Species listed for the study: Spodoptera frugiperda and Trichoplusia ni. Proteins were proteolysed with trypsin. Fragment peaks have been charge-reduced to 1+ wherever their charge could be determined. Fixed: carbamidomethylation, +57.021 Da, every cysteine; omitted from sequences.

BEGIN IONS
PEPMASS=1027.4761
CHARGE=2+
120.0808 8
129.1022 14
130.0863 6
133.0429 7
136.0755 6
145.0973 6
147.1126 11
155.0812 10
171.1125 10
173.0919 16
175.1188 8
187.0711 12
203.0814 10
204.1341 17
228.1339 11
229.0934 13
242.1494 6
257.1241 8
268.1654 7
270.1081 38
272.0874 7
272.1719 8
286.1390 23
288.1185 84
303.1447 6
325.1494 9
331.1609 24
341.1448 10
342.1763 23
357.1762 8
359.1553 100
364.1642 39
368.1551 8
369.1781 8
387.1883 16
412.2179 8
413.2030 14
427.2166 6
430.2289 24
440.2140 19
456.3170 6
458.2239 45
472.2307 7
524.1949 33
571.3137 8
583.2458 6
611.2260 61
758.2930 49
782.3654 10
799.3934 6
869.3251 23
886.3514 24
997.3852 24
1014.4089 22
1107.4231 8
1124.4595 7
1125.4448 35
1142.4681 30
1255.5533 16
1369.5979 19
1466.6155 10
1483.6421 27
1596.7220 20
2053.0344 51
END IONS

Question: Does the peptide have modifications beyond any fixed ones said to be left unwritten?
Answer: Modifications to report: none.

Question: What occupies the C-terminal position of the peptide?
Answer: Lysine (K).

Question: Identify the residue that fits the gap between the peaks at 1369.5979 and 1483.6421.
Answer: For a gap of 114.0442, the match is asparagine (N), with residue mass 114.0429.

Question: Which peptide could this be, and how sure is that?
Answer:
* ATDAVINNIQQQFSCCGK (0.99)

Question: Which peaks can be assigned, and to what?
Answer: F immonium at 120.0808 | y1-18 at 129.1022 | y1-17 at 130.0863 | C(cam) immonium at 133.0429 | a2 at 145.0973 | y1 at 147.1126 | b2-18 at 155.0812 | int AV at 171.1125 | b2 at 173.0919 | int DA at 187.0711 | y2 at 204.1341 | int IN at 228.1339 | int NN at 229.0934 | int IQ at 242.1494 | int QQ at 257.1241 | b3-18 at 270.1081 | int DAV at 286.1390 | b3 at 288.1185 | a4 at 331.1609 | b4-18 at 341.1448 | int INN at 342.1763 | b4 at 359.1553 | y3 at 364.1642 | int TDAV at 387.1883 | a5 at 430.2289 | b5-18 at 440.2140 | b5 at 458.2239 | y4 at 524.1949 | b6 at 571.3137 | y5 at 611.2260 | y6 at 758.2930 | b8-17 at 782.3654 | b8 at 799.3934 | y7-17 at 869.3251 | y7 at 886.3514 | y8-17 at 997.3852 | y8 at 1014.4089 | y9-18 at 1124.4595 | y9-17 at 1125.4448 | y9 at 1142.4681 | y10 at 1255.5533 | y11 at 1369.5979 | y12-17 at 1466.6155 | y12 at 1483.6421 | y13 at 1596.7220

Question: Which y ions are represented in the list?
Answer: y1, y2, y3, y4, y5, y6, y7, y8, y9, y10, y11, y12 and y13.

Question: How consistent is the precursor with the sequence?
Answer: From the calculated m/z, 1027.4751, an error of +0.9 ppm follows.

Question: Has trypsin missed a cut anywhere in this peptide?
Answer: None present.

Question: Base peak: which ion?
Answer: m/z 359.1553 = b4; the first 4 residues (ATDA), charge 1+.